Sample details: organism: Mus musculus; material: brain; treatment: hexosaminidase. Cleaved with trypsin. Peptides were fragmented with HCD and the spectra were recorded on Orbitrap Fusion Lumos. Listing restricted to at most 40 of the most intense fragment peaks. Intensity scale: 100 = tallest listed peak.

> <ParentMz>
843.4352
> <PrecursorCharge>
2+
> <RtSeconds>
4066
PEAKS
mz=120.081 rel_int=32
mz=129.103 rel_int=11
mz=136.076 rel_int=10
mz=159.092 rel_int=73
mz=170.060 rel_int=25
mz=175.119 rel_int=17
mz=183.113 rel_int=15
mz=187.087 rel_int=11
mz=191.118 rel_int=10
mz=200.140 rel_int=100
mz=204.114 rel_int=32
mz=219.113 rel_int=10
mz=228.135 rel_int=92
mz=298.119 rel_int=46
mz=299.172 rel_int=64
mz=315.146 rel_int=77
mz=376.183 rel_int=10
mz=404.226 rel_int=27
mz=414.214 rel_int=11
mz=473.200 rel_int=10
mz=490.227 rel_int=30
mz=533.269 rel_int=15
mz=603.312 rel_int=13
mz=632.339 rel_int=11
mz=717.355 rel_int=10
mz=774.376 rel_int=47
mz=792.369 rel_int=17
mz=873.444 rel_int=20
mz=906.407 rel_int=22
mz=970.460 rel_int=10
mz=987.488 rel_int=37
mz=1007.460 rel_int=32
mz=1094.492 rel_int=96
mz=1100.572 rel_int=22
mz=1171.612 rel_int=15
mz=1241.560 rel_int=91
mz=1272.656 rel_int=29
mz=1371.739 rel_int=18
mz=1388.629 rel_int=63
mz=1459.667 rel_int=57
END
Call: WQVTAINVGNINNDK - 0.99
Monoisotopic mass: 1684.8533 Da
Precursor mass error: +1.5 ppm
Matched intensity: 35%
Cleavages seen: 11 of 14
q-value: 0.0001
Precursor neutral mass: 1684.856 Da
Assigned peaks: b(2) 315.146, imm W 159.092, y(7) 774.376, b(2)-NH3 298.119, y(9) 987.488, y(4) 490.227, y(12) 1272.656, y(10) 1100.572, y(8) 873.444, y(11) 1171.612, y(5) 603.312, b(3) 414.214, y(1)-H2O 129.103, y(4)-NH3 473.200, y(3) 376.183, y(9)-NH3 970.460, y(6) 717.355
Looks chimeric with: NIAFFSTNC(cam)VEGTAR (2+), giving y(1) 175.119, b(2) 228.135, b(3) 299.172, y(4) 404.226, y(5) 533.269, y(6) 632.339, y(7) 792.369, y(8) 906.407, y(9) 1007.460, y(10) 1094.492, y(11) 1241.560, y(12) 1388.629, y(13) 1459.667